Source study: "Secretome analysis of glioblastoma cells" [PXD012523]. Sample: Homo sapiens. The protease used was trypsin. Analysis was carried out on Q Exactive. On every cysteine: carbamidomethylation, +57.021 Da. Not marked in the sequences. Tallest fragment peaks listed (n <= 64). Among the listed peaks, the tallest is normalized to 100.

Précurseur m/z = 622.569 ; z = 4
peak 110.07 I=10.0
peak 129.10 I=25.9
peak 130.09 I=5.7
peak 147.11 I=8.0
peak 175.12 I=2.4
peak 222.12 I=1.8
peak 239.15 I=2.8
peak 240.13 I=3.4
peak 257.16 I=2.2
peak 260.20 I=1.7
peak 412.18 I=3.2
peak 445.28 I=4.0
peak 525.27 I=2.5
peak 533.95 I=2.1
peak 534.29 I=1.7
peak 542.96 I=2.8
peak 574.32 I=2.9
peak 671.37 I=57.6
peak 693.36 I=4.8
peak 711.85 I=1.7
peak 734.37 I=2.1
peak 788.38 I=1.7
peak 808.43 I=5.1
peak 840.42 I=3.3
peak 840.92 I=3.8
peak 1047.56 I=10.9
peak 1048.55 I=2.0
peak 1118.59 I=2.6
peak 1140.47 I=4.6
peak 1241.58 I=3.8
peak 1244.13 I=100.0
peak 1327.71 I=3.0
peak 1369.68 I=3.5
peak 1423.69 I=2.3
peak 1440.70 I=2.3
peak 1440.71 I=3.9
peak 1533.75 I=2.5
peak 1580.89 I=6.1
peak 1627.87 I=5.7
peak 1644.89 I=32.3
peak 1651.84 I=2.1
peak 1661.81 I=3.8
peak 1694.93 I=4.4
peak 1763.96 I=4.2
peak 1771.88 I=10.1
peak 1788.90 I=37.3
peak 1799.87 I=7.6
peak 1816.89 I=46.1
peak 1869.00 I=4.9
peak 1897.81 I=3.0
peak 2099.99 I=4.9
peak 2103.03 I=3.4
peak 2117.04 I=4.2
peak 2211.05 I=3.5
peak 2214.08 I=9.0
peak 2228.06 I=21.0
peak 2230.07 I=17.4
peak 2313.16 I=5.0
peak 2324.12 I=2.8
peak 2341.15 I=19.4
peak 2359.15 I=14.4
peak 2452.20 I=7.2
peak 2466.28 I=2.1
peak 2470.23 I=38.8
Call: no confident match
Measured neutral mass: 2486.247 Da